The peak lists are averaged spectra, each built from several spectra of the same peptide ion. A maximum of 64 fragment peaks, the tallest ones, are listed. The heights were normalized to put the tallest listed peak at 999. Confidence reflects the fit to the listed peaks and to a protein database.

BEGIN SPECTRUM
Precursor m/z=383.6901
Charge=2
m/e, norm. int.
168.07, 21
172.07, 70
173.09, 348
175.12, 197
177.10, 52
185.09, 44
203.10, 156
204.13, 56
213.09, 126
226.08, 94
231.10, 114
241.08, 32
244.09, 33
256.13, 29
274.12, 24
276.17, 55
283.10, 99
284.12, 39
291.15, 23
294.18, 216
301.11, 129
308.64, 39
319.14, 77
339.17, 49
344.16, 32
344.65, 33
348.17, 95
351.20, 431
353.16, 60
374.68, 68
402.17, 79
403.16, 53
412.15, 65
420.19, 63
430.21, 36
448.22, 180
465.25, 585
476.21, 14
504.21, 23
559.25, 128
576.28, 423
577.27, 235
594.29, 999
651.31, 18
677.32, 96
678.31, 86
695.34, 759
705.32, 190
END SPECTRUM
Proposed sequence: ATENGFK [0.99]
Chemical formula: C33H51N9O12
Monoisotopic mass: 765.3657 Da
Matched intensity: 81%
Backbone bonds with an ion: 5 of 6
Protein match: Ketol-acid reductoisomerase (NADP(+)) (ilvC, P05793)
Residues: 82-88
Species: Escherichia coli
Stretches of unproven order: F6-K7
Annotated peaks: 172.07 = int NG, 173.09 = b2, 203.10 = int TE-28, 213.09 = int TE-18, 226.08 = int EN-18, 231.10 = int TE, 244.09 = int EN, 276.17 = y2-18, 283.10 = int ENG-18, 284.12 = b3-18, 294.18 = y2, 301.11 = int ENG, 319.14 = int NGF, 339.17 = y6-18(2+), 348.17 = y6(2+), 351.20 = y3, 374.68 = precursor-18(2+), 448.22 = y4-17, 465.25 = y4, 576.28 = y5-18, 577.27 = y5-17, 594.29 = y5, 677.32 = y6-18, 678.31 = y6-17, 695.34 = y6

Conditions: The sample was taken from Escherichia coli. Fragmentation mode: HCD.